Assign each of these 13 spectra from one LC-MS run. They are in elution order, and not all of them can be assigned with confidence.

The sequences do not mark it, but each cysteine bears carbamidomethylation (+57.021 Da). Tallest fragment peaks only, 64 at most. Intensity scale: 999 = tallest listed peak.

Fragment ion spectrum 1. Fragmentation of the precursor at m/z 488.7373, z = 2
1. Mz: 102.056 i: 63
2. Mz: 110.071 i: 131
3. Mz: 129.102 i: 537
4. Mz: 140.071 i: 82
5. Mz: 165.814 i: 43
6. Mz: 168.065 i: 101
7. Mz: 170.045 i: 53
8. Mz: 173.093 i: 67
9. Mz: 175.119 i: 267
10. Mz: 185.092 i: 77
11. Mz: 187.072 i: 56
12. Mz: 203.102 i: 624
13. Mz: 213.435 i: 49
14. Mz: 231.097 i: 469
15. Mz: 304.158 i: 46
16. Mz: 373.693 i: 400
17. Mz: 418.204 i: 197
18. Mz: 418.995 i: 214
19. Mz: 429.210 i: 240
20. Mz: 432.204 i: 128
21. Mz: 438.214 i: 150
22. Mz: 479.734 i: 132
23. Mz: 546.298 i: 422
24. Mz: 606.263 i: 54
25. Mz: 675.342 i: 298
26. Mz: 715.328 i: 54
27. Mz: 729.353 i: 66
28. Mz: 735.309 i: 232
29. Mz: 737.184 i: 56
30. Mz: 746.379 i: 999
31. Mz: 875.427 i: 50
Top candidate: no peptide assigned

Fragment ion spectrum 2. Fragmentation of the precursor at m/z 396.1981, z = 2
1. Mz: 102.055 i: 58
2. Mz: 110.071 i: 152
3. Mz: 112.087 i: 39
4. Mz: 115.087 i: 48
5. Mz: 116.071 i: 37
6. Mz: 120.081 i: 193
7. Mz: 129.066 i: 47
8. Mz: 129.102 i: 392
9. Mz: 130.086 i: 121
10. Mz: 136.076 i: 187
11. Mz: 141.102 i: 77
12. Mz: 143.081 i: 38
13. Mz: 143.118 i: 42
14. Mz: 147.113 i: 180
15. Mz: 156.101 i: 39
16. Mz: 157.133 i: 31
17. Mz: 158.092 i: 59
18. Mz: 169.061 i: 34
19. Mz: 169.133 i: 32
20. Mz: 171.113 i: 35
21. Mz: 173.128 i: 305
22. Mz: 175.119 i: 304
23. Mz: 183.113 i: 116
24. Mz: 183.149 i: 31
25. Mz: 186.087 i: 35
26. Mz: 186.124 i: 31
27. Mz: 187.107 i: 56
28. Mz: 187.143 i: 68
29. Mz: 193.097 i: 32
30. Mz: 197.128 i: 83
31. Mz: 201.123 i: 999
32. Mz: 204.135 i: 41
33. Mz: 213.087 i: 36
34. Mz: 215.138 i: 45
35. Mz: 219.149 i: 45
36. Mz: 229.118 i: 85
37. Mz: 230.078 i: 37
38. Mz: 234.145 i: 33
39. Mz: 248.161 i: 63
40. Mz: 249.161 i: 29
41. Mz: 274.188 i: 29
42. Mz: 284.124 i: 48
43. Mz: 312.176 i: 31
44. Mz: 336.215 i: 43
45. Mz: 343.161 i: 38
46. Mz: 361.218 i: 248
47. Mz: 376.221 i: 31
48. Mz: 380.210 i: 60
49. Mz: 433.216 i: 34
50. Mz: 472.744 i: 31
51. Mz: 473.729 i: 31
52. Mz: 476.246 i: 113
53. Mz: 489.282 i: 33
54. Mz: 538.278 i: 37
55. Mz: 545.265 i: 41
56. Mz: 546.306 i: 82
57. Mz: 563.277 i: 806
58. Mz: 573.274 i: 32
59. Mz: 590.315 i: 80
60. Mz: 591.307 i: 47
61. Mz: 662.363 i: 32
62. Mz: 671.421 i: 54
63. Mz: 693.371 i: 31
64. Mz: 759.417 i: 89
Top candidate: DLSDSVR, 85%
Backbone bonds with an ion: 5 of 6
What each peak is:
mz,ion
175.12,y1
274.19,y2
361.22,y3
476.25,y4
563.28,y5
229.12,b2
158.09,y1-NH3
545.27,y5-H2O
201.12,a2
187.11,int(SV)
112.09,Imm-R-NH3

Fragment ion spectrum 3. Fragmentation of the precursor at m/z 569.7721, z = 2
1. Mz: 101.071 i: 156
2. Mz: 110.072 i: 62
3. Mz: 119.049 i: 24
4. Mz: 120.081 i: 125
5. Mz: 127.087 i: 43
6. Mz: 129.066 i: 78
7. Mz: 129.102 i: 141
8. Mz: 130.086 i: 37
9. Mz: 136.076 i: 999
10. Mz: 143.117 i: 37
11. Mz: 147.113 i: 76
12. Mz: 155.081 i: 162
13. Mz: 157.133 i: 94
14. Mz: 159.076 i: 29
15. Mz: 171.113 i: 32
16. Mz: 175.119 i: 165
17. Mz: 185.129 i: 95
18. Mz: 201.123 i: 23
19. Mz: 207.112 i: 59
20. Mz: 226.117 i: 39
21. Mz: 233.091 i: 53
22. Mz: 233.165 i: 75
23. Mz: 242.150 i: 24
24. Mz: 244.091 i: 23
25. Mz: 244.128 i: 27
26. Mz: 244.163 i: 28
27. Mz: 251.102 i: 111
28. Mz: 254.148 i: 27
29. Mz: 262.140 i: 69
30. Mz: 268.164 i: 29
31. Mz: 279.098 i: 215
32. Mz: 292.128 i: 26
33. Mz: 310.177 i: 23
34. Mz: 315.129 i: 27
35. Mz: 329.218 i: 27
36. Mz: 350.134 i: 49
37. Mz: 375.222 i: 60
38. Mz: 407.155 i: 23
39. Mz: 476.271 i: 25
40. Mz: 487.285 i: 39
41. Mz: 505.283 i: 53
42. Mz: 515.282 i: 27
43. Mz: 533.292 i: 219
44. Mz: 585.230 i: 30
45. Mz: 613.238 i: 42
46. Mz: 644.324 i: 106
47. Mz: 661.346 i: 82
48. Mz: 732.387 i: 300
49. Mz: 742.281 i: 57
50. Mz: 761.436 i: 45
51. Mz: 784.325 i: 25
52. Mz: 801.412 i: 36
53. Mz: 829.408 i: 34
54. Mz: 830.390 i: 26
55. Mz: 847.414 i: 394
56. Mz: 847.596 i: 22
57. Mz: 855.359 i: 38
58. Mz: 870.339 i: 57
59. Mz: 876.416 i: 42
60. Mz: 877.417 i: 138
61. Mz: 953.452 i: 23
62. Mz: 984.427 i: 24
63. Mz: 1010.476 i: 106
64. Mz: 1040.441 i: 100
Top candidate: not identified

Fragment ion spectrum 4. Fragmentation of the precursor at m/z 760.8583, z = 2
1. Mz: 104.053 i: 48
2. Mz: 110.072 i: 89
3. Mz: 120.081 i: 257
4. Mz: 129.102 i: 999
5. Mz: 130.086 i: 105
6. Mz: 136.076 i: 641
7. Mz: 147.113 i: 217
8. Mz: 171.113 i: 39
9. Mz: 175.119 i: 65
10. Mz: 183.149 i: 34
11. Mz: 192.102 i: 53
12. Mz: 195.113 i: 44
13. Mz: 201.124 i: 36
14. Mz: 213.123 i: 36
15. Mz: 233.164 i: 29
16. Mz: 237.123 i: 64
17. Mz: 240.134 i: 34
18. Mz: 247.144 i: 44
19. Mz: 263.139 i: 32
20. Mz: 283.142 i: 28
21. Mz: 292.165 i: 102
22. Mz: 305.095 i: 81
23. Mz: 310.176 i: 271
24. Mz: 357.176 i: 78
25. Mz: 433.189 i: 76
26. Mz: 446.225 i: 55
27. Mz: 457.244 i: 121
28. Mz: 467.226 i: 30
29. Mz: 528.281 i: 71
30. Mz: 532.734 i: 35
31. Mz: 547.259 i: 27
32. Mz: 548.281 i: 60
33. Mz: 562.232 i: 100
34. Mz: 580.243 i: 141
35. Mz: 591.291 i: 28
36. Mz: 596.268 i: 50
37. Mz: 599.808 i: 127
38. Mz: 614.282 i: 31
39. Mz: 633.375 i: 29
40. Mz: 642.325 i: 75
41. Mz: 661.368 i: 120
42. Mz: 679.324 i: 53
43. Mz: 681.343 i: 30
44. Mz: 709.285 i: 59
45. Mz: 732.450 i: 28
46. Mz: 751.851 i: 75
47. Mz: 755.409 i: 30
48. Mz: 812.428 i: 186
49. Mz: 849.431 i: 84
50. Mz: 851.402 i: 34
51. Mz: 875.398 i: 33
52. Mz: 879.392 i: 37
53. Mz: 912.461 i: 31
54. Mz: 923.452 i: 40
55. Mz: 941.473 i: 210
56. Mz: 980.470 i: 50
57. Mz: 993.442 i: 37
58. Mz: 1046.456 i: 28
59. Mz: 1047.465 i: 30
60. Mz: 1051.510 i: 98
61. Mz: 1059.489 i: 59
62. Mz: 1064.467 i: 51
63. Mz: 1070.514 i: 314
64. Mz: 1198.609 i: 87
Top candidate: unassigned

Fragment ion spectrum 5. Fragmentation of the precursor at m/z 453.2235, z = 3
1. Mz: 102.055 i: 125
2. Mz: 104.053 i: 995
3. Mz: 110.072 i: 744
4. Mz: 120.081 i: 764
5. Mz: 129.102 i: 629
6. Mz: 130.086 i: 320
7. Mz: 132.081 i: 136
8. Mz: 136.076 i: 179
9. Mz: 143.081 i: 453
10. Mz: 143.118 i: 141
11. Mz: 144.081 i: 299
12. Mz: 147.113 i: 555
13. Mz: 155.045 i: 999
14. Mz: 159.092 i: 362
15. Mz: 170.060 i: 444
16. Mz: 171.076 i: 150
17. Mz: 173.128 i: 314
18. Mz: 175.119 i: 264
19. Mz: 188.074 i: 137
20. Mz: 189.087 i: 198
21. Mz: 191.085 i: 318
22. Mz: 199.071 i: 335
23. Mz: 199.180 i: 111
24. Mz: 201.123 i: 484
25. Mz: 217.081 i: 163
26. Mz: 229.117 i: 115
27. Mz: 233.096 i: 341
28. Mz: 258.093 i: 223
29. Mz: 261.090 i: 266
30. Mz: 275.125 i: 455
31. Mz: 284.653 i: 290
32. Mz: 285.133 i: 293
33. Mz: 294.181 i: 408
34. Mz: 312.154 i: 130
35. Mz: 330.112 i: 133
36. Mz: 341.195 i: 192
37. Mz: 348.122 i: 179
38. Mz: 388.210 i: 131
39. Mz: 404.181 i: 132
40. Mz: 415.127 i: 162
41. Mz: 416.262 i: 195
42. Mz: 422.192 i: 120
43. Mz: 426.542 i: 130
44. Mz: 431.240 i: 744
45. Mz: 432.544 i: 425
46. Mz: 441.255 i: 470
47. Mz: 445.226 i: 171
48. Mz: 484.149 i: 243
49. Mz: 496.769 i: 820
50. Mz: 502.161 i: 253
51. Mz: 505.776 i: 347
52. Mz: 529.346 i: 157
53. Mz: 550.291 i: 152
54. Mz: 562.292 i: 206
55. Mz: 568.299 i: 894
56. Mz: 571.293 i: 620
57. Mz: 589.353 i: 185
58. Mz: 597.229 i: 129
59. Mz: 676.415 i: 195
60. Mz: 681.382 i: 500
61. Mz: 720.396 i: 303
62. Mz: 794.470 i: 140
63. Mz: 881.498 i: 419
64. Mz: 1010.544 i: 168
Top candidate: none found

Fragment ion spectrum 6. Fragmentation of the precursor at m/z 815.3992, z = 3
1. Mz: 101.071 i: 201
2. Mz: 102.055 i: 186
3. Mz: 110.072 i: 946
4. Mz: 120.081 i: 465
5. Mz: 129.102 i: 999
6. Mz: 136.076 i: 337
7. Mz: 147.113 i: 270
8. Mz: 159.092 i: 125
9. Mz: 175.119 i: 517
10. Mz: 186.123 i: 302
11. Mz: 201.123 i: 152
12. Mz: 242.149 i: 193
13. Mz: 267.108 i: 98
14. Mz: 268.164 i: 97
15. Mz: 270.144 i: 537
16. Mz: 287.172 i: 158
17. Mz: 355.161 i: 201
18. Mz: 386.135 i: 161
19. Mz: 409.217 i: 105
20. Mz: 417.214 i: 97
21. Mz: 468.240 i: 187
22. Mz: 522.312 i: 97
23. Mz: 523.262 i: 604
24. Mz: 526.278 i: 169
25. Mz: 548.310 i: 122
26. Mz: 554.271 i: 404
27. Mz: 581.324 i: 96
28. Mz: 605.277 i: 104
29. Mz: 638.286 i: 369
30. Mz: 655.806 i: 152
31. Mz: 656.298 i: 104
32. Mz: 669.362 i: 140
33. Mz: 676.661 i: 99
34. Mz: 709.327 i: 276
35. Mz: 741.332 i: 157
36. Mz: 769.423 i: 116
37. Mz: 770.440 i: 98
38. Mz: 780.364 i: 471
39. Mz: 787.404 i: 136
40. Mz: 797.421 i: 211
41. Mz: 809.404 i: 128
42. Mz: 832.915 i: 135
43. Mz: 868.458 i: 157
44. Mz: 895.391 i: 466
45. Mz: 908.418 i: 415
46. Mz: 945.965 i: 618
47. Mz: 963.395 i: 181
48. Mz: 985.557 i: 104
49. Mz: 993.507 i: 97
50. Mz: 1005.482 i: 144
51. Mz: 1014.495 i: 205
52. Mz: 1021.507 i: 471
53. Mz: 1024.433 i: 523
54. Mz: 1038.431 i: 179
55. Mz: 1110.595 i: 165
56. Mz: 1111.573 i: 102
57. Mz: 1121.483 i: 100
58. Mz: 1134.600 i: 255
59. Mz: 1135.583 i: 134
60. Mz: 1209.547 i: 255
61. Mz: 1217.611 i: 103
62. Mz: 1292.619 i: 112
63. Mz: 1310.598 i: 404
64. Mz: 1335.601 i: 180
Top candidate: unidentified

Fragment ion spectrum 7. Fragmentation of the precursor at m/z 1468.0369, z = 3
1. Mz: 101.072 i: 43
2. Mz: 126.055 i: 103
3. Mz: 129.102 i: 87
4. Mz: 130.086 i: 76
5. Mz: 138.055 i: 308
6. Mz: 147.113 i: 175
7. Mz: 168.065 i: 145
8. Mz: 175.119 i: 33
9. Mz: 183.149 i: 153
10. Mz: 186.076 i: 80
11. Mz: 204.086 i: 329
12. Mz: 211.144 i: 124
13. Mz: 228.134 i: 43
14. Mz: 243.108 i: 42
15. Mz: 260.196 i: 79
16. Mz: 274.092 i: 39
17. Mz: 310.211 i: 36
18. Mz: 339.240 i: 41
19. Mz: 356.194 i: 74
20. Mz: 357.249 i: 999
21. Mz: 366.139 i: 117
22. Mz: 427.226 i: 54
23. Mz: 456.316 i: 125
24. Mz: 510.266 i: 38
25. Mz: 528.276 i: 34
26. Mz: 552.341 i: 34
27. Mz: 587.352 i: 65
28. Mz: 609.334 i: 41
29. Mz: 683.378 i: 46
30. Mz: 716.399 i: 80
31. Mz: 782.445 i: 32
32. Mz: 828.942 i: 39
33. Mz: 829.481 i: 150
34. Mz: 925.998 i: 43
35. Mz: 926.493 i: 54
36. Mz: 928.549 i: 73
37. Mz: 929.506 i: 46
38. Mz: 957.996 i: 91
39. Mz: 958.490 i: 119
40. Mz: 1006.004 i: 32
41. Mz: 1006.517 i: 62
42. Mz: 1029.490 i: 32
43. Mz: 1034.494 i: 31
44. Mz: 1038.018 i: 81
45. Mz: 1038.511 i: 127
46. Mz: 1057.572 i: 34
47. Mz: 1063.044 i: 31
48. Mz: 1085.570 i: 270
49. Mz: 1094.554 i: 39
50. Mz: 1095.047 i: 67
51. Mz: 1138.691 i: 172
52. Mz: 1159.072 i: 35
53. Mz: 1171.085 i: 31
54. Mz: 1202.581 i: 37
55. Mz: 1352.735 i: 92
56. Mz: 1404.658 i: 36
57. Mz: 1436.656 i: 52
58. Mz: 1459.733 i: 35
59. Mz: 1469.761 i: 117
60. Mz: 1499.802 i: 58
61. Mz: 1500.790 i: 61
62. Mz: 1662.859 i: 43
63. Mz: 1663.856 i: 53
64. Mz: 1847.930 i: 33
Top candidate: not identified

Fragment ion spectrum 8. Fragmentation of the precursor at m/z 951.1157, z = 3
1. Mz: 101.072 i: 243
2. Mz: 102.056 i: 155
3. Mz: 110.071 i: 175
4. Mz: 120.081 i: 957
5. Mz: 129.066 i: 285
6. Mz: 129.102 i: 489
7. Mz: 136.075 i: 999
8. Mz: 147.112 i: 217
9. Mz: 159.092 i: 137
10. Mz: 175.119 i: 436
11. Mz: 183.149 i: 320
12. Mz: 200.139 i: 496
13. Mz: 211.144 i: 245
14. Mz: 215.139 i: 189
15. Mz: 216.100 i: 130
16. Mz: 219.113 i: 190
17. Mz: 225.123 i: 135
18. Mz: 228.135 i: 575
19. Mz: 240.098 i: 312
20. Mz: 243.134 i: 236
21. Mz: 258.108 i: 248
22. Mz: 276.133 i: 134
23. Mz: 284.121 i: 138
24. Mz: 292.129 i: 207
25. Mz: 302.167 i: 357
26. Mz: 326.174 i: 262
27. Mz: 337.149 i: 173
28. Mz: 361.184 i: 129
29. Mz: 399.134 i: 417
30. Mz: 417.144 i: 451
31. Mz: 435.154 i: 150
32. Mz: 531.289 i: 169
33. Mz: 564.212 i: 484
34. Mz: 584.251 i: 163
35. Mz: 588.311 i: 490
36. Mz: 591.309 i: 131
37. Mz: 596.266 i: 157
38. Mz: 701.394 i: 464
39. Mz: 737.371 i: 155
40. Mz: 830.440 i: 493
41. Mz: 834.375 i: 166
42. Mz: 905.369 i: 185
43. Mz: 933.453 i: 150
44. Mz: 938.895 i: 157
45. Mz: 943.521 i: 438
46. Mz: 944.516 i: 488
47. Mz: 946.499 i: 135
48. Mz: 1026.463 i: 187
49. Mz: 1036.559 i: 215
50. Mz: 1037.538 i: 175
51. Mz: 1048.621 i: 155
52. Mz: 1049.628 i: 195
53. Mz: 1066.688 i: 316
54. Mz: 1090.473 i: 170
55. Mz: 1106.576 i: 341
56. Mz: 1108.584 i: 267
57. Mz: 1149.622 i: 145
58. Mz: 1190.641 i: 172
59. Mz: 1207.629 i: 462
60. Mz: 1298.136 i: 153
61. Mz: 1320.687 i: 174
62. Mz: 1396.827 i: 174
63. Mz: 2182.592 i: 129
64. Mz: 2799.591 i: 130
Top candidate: unidentified

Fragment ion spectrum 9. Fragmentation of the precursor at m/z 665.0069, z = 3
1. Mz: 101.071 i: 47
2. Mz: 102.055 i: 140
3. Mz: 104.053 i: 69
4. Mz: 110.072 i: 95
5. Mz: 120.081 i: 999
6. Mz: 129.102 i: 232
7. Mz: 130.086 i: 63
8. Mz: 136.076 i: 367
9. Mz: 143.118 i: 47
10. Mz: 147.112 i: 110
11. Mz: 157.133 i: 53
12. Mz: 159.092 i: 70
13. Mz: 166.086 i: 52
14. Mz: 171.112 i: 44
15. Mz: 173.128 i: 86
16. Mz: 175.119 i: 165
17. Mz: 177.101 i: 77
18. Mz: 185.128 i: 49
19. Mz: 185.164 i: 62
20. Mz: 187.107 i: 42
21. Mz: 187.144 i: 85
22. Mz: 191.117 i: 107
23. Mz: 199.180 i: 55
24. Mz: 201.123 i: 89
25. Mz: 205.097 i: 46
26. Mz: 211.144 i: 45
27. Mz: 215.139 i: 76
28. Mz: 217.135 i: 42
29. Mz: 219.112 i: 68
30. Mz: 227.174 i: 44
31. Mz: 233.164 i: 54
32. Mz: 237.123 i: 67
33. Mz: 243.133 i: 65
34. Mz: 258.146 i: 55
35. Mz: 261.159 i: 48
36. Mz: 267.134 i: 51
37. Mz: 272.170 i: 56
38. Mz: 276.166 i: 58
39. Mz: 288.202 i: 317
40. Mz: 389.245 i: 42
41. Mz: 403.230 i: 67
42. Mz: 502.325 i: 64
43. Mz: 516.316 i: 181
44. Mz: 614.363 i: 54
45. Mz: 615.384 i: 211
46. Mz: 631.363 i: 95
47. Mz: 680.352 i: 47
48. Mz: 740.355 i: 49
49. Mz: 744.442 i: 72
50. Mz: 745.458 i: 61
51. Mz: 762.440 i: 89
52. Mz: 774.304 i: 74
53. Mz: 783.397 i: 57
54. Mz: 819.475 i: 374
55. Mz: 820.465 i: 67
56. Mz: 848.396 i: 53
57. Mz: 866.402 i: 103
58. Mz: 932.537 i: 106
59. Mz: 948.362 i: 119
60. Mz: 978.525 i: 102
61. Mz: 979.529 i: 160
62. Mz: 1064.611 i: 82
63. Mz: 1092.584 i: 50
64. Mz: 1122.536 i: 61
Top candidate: unknown

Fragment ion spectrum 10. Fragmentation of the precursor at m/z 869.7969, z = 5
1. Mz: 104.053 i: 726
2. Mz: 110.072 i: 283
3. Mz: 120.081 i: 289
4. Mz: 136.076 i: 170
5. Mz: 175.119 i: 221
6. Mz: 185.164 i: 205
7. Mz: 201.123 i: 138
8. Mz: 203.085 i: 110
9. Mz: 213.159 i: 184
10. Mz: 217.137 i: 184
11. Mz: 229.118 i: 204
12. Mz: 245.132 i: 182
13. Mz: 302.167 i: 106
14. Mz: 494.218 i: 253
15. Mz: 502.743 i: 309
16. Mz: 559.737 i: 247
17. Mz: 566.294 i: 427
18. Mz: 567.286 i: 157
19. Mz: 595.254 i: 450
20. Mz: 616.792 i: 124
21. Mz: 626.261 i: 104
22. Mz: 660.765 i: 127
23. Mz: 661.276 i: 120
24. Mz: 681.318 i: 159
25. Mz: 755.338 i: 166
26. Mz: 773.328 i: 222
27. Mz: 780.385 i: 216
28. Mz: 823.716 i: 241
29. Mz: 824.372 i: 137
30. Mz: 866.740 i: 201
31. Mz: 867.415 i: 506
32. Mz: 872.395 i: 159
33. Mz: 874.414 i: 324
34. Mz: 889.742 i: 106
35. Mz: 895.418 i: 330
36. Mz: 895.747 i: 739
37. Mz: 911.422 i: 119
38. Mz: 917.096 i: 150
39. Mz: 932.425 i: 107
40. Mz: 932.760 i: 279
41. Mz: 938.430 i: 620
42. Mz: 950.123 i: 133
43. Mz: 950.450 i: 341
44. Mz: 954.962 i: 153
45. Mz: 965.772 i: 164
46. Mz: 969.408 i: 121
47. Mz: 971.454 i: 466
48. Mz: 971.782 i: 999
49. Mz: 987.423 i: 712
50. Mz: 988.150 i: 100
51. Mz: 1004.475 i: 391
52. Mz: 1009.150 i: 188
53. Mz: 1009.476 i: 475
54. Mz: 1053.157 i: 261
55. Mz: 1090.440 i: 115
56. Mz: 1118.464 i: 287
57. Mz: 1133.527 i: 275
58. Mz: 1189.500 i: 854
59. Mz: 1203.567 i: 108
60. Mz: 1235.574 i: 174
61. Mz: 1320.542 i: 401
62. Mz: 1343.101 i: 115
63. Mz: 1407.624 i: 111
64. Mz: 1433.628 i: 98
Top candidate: ELHDMFVDMAMLVESQGEM[Oxidation]IDRIEYNVEHSVDYVER, 98%
Backbone bonds with an ion: 20 of 35
What each peak is:
mz,ion
175.12,y1
566.29,y4
681.32,y5
780.39,y6
867.42,y7
1004.48,y8
502.74,y8++
1133.53,y9
616.79,y10++
755.34,y12++
823.72,y20+++
895.42,y22+++
938.43,y23+++
971.45,y24+++
1009.15,y25+++
626.26,b5
773.33,b6
872.40,b7
987.42,b8
494.22,b8++
1118.46,b9
559.74,b9++
1189.50,b10
595.25,b10++
1320.54,b11
660.77,b11++
1433.63,b12
969.41,b8-H2O
185.16,int(LV-CO)
201.12,int(VE-CO)
203.09,int(MA)
213.16,int(LV)
217.14,int(ML-CO)
229.12,int(VE)
245.13,int(ML)
104.05,Imm-M
110.07,Imm-H
120.08,Imm-F
136.08,Imm-Y
895.75,y22+++ iso1
971.78,y24+++ iso1
1009.48,y25+++ iso1

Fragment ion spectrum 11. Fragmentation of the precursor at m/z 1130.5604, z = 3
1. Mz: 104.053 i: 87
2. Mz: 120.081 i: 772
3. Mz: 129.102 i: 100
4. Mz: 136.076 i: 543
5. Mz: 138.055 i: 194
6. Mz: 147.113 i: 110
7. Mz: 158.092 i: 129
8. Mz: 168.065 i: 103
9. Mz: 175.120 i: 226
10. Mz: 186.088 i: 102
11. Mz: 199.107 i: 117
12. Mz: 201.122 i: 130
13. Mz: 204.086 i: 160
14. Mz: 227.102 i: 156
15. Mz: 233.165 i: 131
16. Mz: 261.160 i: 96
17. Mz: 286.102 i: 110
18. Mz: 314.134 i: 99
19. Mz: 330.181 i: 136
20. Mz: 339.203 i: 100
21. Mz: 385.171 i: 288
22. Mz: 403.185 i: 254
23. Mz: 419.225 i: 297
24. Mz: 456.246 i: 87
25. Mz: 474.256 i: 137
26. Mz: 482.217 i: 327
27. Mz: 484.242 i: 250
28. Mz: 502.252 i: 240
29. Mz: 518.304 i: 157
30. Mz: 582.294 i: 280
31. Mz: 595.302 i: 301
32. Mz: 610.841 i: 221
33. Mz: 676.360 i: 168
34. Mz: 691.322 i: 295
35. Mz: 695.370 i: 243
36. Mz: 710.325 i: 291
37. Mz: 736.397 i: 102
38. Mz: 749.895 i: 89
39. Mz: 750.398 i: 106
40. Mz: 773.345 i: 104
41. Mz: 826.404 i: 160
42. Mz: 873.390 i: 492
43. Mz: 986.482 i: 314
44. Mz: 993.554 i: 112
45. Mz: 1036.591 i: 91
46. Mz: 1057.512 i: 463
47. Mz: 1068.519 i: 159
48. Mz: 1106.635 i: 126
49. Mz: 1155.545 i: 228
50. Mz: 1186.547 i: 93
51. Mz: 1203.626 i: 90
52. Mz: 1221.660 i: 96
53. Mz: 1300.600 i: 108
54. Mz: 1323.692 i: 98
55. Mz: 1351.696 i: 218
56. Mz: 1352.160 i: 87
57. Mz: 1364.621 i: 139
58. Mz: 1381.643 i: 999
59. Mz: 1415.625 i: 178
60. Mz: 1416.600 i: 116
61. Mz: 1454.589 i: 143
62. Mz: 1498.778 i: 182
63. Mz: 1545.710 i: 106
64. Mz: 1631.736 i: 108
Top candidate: NAPSLLIHFINMFLFSYPESGNAMLYSGQK, 99%
Backbone bonds with an ion: 15 of 29
What each peak is:
mz,ion
147.11,y1
419.23,y4
582.29,y5
695.37,y6
826.40,y7
1068.52,y10
1155.55,y11
1381.64,y13
691.32,y13++
1631.74,y15
186.09,b2
993.55,b9
1106.64,b10
610.84,b11++
1351.70,b12
676.36,b12++
1498.78,b13
749.90,b13++
129.10,y1-H2O
1364.62,y13-NH3
158.09,a2
199.11,int(PE-CO)
201.12,int(SL)
227.10,int(PE)
233.17,int(FI-CO)
261.16,int(FI)
314.13,int(PES)
104.05,Imm-M
120.08,Imm-F
136.08,Imm-Y
750.40,b13++ iso1

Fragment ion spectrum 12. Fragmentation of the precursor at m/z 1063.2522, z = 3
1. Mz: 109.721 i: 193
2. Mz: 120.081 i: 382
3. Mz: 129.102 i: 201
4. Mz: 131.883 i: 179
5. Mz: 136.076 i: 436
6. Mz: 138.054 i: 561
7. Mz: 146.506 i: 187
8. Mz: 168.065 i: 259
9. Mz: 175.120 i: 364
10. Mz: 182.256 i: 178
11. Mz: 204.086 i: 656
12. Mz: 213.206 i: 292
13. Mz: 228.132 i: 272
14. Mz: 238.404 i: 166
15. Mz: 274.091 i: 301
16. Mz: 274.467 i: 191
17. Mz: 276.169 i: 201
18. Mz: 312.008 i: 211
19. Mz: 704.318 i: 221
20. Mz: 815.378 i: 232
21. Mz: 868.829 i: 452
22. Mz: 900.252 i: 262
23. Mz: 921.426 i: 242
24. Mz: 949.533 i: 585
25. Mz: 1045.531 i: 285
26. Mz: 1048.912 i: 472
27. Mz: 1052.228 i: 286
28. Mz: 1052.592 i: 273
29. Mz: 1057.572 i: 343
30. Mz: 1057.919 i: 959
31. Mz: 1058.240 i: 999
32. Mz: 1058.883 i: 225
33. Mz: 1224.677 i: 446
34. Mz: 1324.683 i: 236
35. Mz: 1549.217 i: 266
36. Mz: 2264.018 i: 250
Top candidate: not identified

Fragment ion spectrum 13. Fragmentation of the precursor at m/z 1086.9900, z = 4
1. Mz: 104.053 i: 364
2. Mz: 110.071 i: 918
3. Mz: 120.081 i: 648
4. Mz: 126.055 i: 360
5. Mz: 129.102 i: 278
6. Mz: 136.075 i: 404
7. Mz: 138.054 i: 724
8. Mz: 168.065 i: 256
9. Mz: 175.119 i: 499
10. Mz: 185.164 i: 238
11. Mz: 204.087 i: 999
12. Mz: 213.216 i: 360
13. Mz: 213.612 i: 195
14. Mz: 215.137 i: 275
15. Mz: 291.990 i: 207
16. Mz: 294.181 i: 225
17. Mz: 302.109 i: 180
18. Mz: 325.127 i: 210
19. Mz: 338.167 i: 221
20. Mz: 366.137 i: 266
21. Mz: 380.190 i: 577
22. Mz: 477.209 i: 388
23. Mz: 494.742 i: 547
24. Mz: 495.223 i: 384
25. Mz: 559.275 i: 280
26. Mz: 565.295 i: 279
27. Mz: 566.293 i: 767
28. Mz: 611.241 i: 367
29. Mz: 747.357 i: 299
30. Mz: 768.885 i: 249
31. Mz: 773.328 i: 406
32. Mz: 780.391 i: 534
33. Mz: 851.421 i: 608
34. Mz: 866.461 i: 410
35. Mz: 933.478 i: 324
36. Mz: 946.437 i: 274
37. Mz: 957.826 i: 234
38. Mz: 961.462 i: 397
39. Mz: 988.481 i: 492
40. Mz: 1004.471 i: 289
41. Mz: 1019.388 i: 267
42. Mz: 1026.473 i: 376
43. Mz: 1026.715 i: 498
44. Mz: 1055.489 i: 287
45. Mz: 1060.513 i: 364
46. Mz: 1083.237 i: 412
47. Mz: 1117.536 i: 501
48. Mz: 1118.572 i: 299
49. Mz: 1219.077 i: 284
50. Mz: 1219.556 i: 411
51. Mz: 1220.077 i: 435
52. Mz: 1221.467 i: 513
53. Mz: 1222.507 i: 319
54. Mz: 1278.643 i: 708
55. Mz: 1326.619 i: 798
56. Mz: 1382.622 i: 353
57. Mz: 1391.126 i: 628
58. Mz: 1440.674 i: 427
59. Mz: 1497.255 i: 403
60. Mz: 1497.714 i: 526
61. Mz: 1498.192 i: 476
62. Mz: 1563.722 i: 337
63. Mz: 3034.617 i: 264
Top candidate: ELHDMFMDMAMLVESQGEMIDRIEYNVEHAVDYVER, 90%
Backbone bonds with an ion: 17 of 35
What each peak is:
mz,ion
175.12,y1
566.29,y4
780.39,y6
851.42,y7
988.48,y8
494.74,y8++
1117.54,y9
559.28,y9++
747.36,y12++
1060.51,y17++
1219.08,y20++
1326.62,y22++
1391.13,y23++
1440.67,y24++
380.19,b3
495.22,b4
773.33,b6
1019.39,b8
1221.47,b10
611.24,b10++
1382.62,y23-NH3++
477.21,b4-H2O
215.14,a2
104.05,Imm-M
110.07,Imm-H
120.08,Imm-F
136.08,Imm-Y

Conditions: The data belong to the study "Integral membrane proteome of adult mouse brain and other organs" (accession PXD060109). Taxon: Mus musculus. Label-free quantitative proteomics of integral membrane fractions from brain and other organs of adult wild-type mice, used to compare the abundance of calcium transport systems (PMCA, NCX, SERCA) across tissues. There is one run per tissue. Membrane preparations extracted with 100 mM Na2CO3 pH 11, pellets solubilized in ComplexioLyte91, short SDS-PAGE, in-gel tryptic digestion; nanoLC C18 reversed-phase, LTQ Orbitrap XL (also Q Exactive HF-X), label-free quantification. The sample: genotype: wild type; material: forebrain; extract: integral membrane fraction (carbonate-extracted); time: adult. Digestion enzyme: trypsin.